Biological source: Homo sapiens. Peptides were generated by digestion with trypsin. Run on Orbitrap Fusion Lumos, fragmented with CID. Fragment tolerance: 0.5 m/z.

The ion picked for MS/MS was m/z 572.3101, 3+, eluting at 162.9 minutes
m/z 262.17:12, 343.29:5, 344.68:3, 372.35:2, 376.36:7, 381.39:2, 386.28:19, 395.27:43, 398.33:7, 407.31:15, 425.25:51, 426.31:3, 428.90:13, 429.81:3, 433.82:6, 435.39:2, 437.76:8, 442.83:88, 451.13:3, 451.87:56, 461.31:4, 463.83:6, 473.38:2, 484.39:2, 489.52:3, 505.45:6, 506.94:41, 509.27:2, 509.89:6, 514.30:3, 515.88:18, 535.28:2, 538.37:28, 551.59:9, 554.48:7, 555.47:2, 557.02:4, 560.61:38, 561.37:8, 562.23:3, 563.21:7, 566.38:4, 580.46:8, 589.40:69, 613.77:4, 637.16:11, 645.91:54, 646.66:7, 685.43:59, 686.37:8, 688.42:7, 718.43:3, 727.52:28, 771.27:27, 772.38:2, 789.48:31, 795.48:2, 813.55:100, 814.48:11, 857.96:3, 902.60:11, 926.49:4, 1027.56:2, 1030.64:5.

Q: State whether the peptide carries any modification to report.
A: Yes, it bears a TMT 6/10/11-plex tag on the N-terminus and carbamidomethylation on C2.

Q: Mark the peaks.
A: y2+ +SR (262.17), y3+ +Y (425.25), y4+ +L (538.37), y5+ +F (685.43), y5++ (343.29), y6+ +Q (813.55), y7+ +L (926.49), y7++ (463.83), y8+ +T (1027.56), y8++ (514.30), b2+ +[+229.1629]-AC[+57.0215] (461.31), b4+ +IN (688.42), b5+ +T (789.48), b5++ (395.27), b6+ +L (902.60), b6++ (451.87), b7+ +Q (1030.64), b7++ (515.88), b8++ +F (589.40), b9++ +L (645.91), b10++ +Y (727.52), b11++ +S (771.27), y6-H2O+ (795.48), b6-H2O++ (442.83), b7-H2O++ (506.94), b8-H2O++ (580.46), b9-H2O++ (637.16), y6++ or y3-H2O+ (407.31), y3+ isotope (426.31), y5+ isotope (686.37), y6+ isotope (814.48)

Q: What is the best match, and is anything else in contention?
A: [+229.1629]-AC[+57.0215]INTLQFLYSR
Estimated probability: 99%

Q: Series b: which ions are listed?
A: b2, b4, b5, b6, b7, b8, b9, b10 and b11.

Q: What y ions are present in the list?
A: y2, y3, y4, y5, y6, y7 and y8.

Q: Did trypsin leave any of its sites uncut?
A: Missed cleavages: none.